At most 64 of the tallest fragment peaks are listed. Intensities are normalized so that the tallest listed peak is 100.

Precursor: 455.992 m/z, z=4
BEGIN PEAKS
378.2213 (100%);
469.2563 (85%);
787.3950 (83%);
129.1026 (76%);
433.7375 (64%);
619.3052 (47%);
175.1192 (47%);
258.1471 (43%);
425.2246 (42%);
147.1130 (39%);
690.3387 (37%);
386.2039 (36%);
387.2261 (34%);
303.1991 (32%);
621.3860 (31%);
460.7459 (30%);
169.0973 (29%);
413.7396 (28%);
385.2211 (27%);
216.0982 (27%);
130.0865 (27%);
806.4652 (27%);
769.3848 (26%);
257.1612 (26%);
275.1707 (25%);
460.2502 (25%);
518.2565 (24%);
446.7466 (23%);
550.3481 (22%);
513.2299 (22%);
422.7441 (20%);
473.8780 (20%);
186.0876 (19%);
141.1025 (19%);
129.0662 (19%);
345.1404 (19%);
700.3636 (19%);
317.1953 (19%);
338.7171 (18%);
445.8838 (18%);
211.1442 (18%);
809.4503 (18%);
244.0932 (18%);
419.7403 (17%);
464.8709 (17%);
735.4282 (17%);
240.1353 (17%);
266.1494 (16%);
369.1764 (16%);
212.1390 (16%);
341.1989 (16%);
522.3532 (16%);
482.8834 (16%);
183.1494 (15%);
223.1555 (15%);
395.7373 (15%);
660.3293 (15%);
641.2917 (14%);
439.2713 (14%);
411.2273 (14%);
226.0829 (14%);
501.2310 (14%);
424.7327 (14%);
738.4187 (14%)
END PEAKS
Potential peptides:
#1 RKPPAMGQAPPATNEQK: 0.99
Modifications: none; Formula: C77H129N25O24S; Matched intensity: 60%; Backbone bonds with an ion: 11 of 16; Protein's organism: Homo sapiens; Observed mass: 1819.939 Da
Annotation: 147.1130 y1 +K, 275.1707 y2 +Q, 518.2565 y4 +NE, 619.3052 y5 +T, 690.3387 y6 +A, 787.3950 y7 +P, 550.3481 b5, 341.1989 b6²⁺ +M, 738.4187 b7 +G, 433.7375 b8²⁺ +Q, 469.2563 b9²⁺ +A, 129.1026 y1-H2O, 130.0865 y1-NH3, 257.1612 y2-H2O, 258.1471 y2-NH3, 386.2039 y3-H2O, 501.2310 y4-NH3, 769.3848 y7-H2O, 424.7327 b8-H2O²⁺, 425.2246 b8-NH3²⁺, 460.2502 b9-H2O²⁺, 460.7459 b9-NH3²⁺, 700.3636 b14-H2O²⁺, 522.3532 a5, 141.1025 int. PA-CO, 169.0973 int. PA, 186.0876 int. GQ, 216.0982 int. TN, 226.0829 int. NE-H2O, 244.0932 int. NE, 266.1494 int. PPA, 345.1404 int. TNE, 513.2299 int. PATNE, 641.2917 int. PATNEQ

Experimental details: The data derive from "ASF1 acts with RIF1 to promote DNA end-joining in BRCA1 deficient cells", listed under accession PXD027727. The sample material stems from Homo sapiens. The sample: strain: HEK293T; material: cells; genotype: overexpression of SFB-tagged ASF1A; treatment: bait: SFB-ASF1A; extract: tandem affinity purification. Proteolytic enzyme: trypsin. Spectra from Q Exactive HF, fragmentation method HCD.